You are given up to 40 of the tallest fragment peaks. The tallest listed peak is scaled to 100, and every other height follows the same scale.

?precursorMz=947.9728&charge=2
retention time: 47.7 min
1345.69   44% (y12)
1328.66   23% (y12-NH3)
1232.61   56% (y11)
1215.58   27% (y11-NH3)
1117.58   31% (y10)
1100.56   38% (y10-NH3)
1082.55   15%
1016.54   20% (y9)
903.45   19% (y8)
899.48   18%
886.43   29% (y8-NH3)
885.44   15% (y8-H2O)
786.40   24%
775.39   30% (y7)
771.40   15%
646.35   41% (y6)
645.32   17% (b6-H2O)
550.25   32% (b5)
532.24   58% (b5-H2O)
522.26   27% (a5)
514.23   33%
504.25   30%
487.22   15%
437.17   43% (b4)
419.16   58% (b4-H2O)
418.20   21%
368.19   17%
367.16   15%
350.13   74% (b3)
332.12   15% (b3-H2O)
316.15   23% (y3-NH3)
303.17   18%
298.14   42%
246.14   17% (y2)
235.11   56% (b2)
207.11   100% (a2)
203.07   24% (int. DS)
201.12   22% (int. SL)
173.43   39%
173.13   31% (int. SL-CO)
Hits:
#1 SFDSLLDTLQEKANSLN | 0.99
Modified residues: none
Formula: C81H131N21O31
Calculated monoisotopic mass: 1893.9320 Da
Precursor mass error: -0.5 ppm
Backbone bonds with an ion: 11 of 16
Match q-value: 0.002
Observed mass: 1893.931 Da

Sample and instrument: The digestion used trypsin. Fragmentation was carried out by HCD, with Orbitrap Fusion as the instrument.